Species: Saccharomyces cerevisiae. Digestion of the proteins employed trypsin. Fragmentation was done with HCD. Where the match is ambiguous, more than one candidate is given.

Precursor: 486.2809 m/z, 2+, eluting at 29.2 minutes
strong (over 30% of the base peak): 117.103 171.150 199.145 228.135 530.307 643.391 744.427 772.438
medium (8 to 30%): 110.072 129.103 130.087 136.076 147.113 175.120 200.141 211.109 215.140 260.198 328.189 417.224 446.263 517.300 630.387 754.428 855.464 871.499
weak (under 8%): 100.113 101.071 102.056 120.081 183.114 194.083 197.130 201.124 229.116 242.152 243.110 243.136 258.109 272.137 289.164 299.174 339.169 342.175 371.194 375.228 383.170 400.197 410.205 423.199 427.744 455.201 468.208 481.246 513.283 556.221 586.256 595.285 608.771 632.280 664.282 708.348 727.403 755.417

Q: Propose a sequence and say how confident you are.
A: VQNLAADLK
Reliability: very high, 99%
Competing matches: none

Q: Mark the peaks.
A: 101.071 [immonium Q], 129.103 [y1-H2O], 130.087 [y1-NH3], 147.113 [y1], 200.141 [a2], 211.109 [b2-NH3], 228.135 [b2], 258.109 [internal-AAD], 260.198 [y2], 299.174 [internal-NLA], 342.175 [b3], 371.194 [internal-LAAD], 375.228 [y3], 427.744 [y8-H2O²⁺], 446.263 [y4], 517.300 [y5], 630.387 [y6], 727.403 [y7-NH3], 744.427 [y7], 855.464 [y8-NH3]

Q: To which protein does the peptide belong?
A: Meiotic sister-chromatid recombination protein 6, mitochondrial (MSC6, Q08818), residues 57 to 65.

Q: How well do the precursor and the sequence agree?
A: The calculated m/z equals 486.2796; accordingly, the error equals +2.6 ppm.